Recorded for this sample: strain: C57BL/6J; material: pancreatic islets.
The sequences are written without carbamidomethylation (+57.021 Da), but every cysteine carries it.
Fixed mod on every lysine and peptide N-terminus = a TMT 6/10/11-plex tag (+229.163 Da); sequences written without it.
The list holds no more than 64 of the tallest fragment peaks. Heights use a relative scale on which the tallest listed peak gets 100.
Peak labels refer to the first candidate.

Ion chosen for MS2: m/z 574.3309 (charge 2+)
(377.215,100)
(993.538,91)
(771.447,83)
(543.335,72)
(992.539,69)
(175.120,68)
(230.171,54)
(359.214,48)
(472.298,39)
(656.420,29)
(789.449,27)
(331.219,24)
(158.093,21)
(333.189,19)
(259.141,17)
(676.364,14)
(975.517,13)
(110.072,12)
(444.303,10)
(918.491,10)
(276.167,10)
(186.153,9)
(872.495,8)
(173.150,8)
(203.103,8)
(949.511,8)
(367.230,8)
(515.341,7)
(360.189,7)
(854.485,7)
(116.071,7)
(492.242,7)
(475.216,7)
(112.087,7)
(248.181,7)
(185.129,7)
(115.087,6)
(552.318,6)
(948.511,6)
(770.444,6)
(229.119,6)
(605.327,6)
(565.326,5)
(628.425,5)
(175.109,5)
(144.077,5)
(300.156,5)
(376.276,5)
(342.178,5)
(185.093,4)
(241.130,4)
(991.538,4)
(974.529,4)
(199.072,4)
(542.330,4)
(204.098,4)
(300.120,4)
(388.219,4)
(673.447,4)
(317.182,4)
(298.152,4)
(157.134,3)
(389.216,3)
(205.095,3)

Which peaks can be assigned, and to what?
  175.12 y1
  276.17 y2
  377.22 y3
  492.24 y4
  605.33 y5
  676.36 y6
  789.45 y7
  359.21 b1
  472.30 b2
  543.34 b3
  656.42 b4
  771.45 b5
  872.50 b6
  158.09 y1-NH3
  259.14 y2-NH3
  360.19 y3-NH3
  475.22 y4-NH3
  854.49 b6-H2O
  331.22 a1
  444.30 a2
  515.34 a3
  628.43 a4
  565.33 parent-H2O^2
  157.13 internal LA-CO
  175.11 internal TT-CO
  185.09 internal TT-H2O
  185.13 internal LA
  203.10 internal TT
  229.12 internal LN[Deamidated]
  300.16 internal ALN[Deamidated]
  112.09 imm(R-NH3)
  230.17 cleaved tag

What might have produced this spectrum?
Q[Deamidated]LALN[Deamidated]TTR (0.99)

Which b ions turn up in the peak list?
b1, b2, b3, b4, b5 and b6.

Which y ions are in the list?
y1, y2, y3, y4, y5, y6 and y7.

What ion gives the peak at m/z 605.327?
It is y5 at m/z 605.327: the last 5 residues (LNTTR), charge 1+.

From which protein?
Protein FAM151A (Fam151a, Q8QZW3), residues 315 to 322.